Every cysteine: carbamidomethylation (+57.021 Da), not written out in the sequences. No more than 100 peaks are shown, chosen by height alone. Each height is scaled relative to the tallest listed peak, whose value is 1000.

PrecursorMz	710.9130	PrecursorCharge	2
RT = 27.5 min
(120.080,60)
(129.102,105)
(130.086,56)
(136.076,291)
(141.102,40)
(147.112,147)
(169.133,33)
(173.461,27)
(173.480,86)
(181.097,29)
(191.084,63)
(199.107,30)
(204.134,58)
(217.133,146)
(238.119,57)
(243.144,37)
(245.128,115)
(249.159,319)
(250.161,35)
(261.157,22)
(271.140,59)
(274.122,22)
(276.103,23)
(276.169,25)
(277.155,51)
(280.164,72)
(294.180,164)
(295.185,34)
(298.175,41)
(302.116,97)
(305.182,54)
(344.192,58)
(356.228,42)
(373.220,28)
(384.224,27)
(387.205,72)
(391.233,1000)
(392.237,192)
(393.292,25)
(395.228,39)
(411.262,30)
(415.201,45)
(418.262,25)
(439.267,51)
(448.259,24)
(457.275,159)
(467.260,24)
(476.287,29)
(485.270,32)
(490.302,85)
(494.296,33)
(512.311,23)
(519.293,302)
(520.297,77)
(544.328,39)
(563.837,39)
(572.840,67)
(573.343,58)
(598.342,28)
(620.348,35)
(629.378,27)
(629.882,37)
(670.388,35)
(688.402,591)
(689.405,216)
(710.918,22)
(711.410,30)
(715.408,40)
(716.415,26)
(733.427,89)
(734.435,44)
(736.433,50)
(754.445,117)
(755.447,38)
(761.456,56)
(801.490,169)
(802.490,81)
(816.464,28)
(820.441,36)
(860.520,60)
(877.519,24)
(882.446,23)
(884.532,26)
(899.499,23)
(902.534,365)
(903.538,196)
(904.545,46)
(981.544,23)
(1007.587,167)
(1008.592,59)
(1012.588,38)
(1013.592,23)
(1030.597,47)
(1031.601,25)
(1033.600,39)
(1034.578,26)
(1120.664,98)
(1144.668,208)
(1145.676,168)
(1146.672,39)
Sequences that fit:
  YLK(+114.04)TLPTVPFK [99%]
Modifications: a diglycine remnant of ubiquitin on K3
Chemical formula: C69H109N15O17
Monoisotopic mass: 1419.8126 Da
Mass error: -0.8 ppm
Share of listed intensity explained: 77%
Bonds covered: 9 of 10
Source protein: ATP-binding cassette sub-family G member 5 (Abcg5, Q99PE8)
Taxon: Mus musculus
Observed mass: 1419.811 Da
Residues the ladder does not order: P6-T7
Fragment matches: 120.080 [immonium F] | 129.102 [y_1-H2O] | 130.086 [y_1-NH3] | 136.076 [immonium Y] | 147.112 [y_1] | 181.097 [int PT-H2O] | 199.107 [int PT] | 217.133 [int PF-CO] | 245.128 [int PF] | 249.159 [a_2] | 250.161 [a_2 M+1] | 276.169 [y_2-H2O] | 277.155 [b_2] | 280.164 [int PTV-H2O] | 294.180 [y_2] | 295.185 [y_2 M+1] | 298.175 [int PTV] | 344.192 [int K(+114.04)T] | 356.228 [int LK(+114.04)] | 373.220 [y_3-H2O] | 391.233 [y_3] | 392.237 [y_3 M+1] | 395.228 [int PTVP] | 411.262 [int LPTV] | 439.267 [int LK(+114.04)T-H2O] | 457.275 [int LK(+114.04)T] | 490.302 [y_4] | 519.293 [b_3] | 520.297 [b_3 M+1] | 563.837 [y_9-H2O 2+] | 572.840 [y_9 2+] | 573.343 [y_9 2+ M+1] | 620.348 [b_4] | 629.378 [y_10 2+] | 629.882 [y_10 2+ M+1] | 670.388 [y_6-H2O] | 688.402 [y_6] | 689.405 [y_6 M+1] | 710.918 [precursor 2+] | 715.408 [b_5-H2O] | 716.415 [b_5-H2O M+1] | 733.427 [b_5] | 734.435 [b_5 M+1] | 801.490 [y_7] | 802.490 [y_7 M+1] | 884.532 [y_8-H2O] | 902.534 [y_8] | 903.538 [y_8 M+1] | 904.545 [y_8 M+2] | 1012.588 [b_8-H2O] | 1013.592 [b_8-H2O M+1] | 1030.597 [b_8] | 1031.601 [b_8 M+1] | 1144.668 [y_9] | 1145.676 [y_9 M+1] | 1146.672 [y_9 M+2]

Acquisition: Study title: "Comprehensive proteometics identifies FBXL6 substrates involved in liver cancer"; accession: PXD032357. Sample: Mus musculus. Experimental condition: material: liver tissue; health: hepatocellular carcinoma. The enzyme used for digestion was trypsin. MS/MS on Orbitrap Fusion, fragmentation by HCD.